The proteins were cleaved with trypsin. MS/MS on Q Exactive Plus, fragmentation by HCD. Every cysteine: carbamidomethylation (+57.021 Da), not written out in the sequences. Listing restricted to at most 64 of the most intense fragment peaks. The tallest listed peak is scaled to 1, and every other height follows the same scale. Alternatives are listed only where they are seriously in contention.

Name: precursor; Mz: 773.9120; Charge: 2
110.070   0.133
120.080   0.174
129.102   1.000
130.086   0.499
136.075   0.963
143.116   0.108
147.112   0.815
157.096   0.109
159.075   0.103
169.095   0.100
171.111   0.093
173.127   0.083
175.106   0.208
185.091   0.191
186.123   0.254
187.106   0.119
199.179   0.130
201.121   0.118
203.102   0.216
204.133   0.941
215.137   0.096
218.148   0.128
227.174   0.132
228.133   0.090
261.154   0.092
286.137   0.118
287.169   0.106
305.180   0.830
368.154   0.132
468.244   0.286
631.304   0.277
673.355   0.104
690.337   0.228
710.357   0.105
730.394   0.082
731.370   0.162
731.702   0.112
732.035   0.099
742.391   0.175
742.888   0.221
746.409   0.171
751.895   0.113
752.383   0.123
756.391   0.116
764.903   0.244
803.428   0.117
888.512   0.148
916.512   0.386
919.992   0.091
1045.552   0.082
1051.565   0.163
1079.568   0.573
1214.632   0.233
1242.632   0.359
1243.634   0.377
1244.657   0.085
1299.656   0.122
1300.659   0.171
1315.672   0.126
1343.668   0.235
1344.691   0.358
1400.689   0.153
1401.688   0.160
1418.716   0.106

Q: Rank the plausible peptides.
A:
1) TTTTERILYYTGK (prob. 0.99)

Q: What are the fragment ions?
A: 129.102 is y1-H2O | 130.086 is y1-NH3 | 136.075 is immonium Y | 147.112 is y1 | 159.075 is internal-TG | 175.106 is a2 | 185.091 is b2-H2O | 186.123 is y2-H2O | 187.106 is y2-NH3 | 199.179 is internal-IL-CO | 203.102 is b2 | 204.133 is y2 | 227.174 is internal-IL | 286.137 is b3-H2O | 287.169 is y3-H2O | 305.180 is y3 | 468.244 is y4 | 631.304 is y5 | 690.337 is b6 | 764.903 is prec-H2O++ | 803.428 is b7 | 888.512 is a8 | 916.512 is b8 | 1079.568 is b9 | 1214.632 is a10 | 1242.632 is b10 | 1243.634 is b10 M+1 | 1343.668 is b11 | 1400.689 is b12 | 1401.688 is b12 M+1

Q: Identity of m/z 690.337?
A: m/z 690.337 corresponds to b6, i.e. the first 6 residues (TTTTER), charge 1+.